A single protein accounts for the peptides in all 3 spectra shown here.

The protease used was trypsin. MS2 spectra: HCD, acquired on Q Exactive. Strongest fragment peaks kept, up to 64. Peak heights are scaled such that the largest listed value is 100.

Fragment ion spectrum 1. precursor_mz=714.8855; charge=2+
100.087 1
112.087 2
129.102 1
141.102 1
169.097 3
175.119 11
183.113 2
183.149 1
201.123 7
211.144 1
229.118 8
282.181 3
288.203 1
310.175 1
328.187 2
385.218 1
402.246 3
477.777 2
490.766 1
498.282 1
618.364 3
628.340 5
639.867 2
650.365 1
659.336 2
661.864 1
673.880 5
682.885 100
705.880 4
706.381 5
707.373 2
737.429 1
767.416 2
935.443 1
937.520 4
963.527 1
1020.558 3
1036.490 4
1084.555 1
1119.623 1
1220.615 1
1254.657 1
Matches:
  EVVM(+15.99)GIRPENIR, 99%
Peak annotations:
100.087 1 ?
112.087 2 R-NH3 immonium
129.102 1 ?
141.102 1 ?
169.097 3 ?
175.119 11 y(1)
183.113 2 ?
183.149 1 ?
201.123 7 a(2)
211.144 1 ?
229.118 8 b(2)
282.181 3 ?
288.203 1 y(2)
310.175 1 b(3)-H2O
328.187 2 b(3)
385.218 1 y(3)-NH3
402.246 3 y(3)
477.777 2 y(8)++
490.766 1 ?
498.282 1 ?
618.364 3 y(11)-CH4SO++
628.340 5 y(5)
639.867 2 ?
650.365 1 y(11)++
659.336 2 ?
661.864 1 ?
673.880 5 ?
682.885 100 precursor-CH4SO++
705.880 4 precursor-H2O++
706.381 5 precursor-H2O++ isotope
707.373 2 ?
737.429 1 b(7)-CH4SO
767.416 2 y(6)-NH3
935.443 1 ?
937.520 4 y(8)-NH3
963.527 1 b(9)-CH4SO
1020.558 3 ?
1036.490 4 ?
1084.555 1 y(9)-NH3
1119.623 1 ?
1220.615 1 ?
1254.657 1 b(11)

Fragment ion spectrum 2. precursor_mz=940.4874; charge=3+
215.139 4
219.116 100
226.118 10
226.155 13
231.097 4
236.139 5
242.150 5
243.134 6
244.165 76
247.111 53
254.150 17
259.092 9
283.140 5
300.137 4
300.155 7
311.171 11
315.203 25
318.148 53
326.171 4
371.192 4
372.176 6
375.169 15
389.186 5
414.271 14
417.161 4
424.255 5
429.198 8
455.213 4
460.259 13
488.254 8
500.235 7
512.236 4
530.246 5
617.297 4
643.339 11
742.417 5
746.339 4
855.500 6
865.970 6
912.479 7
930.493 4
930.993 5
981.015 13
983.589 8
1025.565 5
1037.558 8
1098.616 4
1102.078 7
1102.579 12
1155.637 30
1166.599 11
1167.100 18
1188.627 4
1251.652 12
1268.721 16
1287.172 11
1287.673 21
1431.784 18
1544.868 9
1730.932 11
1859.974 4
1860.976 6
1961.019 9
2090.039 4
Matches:
  M(+15.99)VAGLEEITEGELYIGDKLVNDVAPK, 99%
Peak annotations:
215.139 4 int(IT)
219.116 100 a(2)
226.118 10 ?
226.155 13 y(2)-H2O
231.097 4 int(TE)
236.139 5 ?
242.150 5 int(AGL)
243.134 6 int(LE)
244.165 76 y(2)
247.111 53 b(2)
254.150 17 b(3)-CH4SO
259.092 9 int(EE)
283.140 5 ?
300.137 4 b(3)-H2O
300.155 7 int(GLE)
311.171 11 b(4)-CH4SO
315.203 25 y(3)
318.148 53 b(3)
326.171 4 ?
371.192 4 int(AGLE)
372.176 6 int(LEE)
375.169 15 b(4)
389.186 5 ?
414.271 14 y(4)
417.161 4 int(TEGE)
424.255 5 b(5)-CH4SO
429.198 8 int(GLEE)
455.213 4 ?
460.259 13 a(5)
488.254 8 b(5)
500.235 7 ?
512.236 4 ?
530.246 5 ?
617.297 4 b(6)
643.339 11 y(6)
742.417 5 ?
746.339 4 b(7)
855.500 6 y(8)
865.970 6 y(16)++
912.479 7 ?
930.493 4 y(17)++
930.993 5 y(17)++ isotope
981.015 13 y(18)++
983.589 8 y(9)
1025.565 5 ?
1037.558 8 y(19)++
1098.616 4 y(10)
1102.078 7 y(20)++
1102.579 12 y(20)++ isotope
1155.637 30 y(11)
1166.599 11 y(21)++
1167.100 18 y(21)++ isotope
1188.627 4 ?
1251.652 12 y(23)++
1268.721 16 y(12)
1287.172 11 y(24)++
1287.673 21 y(24)++ isotope
1431.784 18 y(13)
1544.868 9 y(14)
1730.932 11 y(16)
1859.974 4 y(17)
1860.976 6 y(17) isotope
1961.019 9 y(18)
2090.039 4 ?

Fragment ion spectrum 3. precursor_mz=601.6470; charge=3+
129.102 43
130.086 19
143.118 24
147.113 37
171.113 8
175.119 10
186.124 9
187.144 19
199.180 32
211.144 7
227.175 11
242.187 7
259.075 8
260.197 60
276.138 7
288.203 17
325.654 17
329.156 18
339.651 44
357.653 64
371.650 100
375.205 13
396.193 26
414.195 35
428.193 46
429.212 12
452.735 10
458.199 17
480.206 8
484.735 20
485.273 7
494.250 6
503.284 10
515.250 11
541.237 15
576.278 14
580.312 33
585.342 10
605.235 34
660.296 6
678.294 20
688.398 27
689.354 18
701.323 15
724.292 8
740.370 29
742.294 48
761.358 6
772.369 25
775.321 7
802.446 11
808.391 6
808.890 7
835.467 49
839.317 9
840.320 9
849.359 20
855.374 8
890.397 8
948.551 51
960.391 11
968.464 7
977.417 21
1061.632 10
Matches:
  RGDEM(+15.99)HLLFGKQDIK, 99%
Peak annotations:
129.102 43 y(1)-H2O
130.086 19 y(1)-NH3
143.118 24 ?
147.113 37 y(1)
171.113 8 ?
175.119 10 ?
186.124 9 int(GK)
187.144 19 ?
199.180 32 int(LL-CO)
211.144 7 ?
227.175 11 int(LL)
242.187 7 y(2)-H2O
259.075 8 ?
260.197 60 y(2)
276.138 7 ?
288.203 17 ?
325.654 17 ?
329.156 18 b(3)
339.651 44 ?
357.653 64 ?
371.650 100 b(6)++
375.205 13 ?
396.193 26 ?
414.195 35 ?
428.193 46 b(7)++
429.212 12 int(GKQD)
452.735 10 ?
458.199 17 b(4)
480.206 8 ?
484.735 20 b(8)++
485.273 7 y(4)-H2O
494.250 6 ?
503.284 10 y(4)
515.250 11 ?
541.237 15 b(5)-CH4SO
576.278 14 ?
580.312 33 precursor-CH4SO+++
585.342 10 ?
605.235 34 b(5)
660.296 6 ?
678.294 20 b(6)-CH4SO
688.398 27 y(6)
689.354 18 ?
701.323 15 ?
724.292 8 ?
740.370 29 ?
742.294 48 b(6)
761.358 6 ?
772.369 25 b(13)++
775.321 7 ?
802.446 11 ?
808.391 6 ?
808.890 7 ?
835.467 49 y(7)
839.317 9 ?
840.320 9 ?
849.359 20 ?
855.374 8 b(7)
890.397 8 ?
948.551 51 y(8)
960.391 11 ?
968.464 7 b(8)
977.417 21 ?
1061.632 10 y(9)

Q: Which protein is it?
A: ABC transporter related protein (Cthe_1862, A3DGK4, Acetivibrio thermocellus).

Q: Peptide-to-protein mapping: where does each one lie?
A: MVAGLEEITEGELYIGDKLVNDVAPK (49-74), RGDEMHLLFGKQDIK (250-264), EVVMGIRPENIR (282-293).

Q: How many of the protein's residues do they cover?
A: A total of 53 of 370 residues (14%).